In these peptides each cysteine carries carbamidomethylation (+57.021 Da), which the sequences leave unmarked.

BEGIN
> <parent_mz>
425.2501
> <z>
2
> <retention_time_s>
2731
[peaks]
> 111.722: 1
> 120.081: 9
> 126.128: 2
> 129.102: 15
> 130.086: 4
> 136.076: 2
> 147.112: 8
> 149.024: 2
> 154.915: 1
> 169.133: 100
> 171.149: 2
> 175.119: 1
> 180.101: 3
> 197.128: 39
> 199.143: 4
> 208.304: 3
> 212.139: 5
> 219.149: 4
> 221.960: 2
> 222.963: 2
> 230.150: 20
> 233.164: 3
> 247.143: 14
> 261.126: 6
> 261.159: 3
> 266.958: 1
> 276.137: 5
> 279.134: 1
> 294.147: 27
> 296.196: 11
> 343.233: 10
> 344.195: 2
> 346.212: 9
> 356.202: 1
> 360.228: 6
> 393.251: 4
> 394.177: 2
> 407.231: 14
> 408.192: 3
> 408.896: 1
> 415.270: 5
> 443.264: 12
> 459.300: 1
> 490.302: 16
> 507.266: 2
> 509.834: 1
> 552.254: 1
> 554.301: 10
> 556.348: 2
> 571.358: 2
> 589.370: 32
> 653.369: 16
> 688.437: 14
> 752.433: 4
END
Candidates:
1. PVVFIM[+15.9949]K (99%)
Mass error: +3.1 ppm
Matched intensity: 92%
Cleavages seen: 6 of 6
Precursor neutral mass: 848.486 Da
Peptide ends: one end was not made by the enzyme
Order not shown by the fragments: none
Assignments: immonium F at 120.08, y1-H2O+ at 129.10, y1-NH3+ at 130.09, y1+ at 147.11, a2+ at 169.13, int. VV-CO at 171.15, b2+ at 197.13, int. VV at 199.14, int. VF-CO at 219.15, y2-CH4SO+ at 230.15, int. FI-CO at 233.16, int. VF at 247.14, int. IM[+15.9949] at 261.13, int. FI at 261.16, y2-H2O+ at 276.14, y2+ at 294.15, b3+ at 296.20, y3-CH4SO+ at 343.23, int. VVF at 346.21, int. VFI at 360.23, precursor-CH4SO++ at 393.25, y3+ at 407.23, int. FIM[+15.9949] at 408.19, a4+ at 415.27, b4+ at 443.26, y4-CH4SO+ at 490.30, int. VFIM[+15.9949] at 507.27, y4+ at 554.30, b5+ at 556.35, y5-CH4SO+ at 589.37, y5+ at 653.37, y6-CH4SO+ at 688.44, y6+ at 752.43

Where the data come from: Protease for the digest: trypsin. Instrument: Q Exactive, HCD.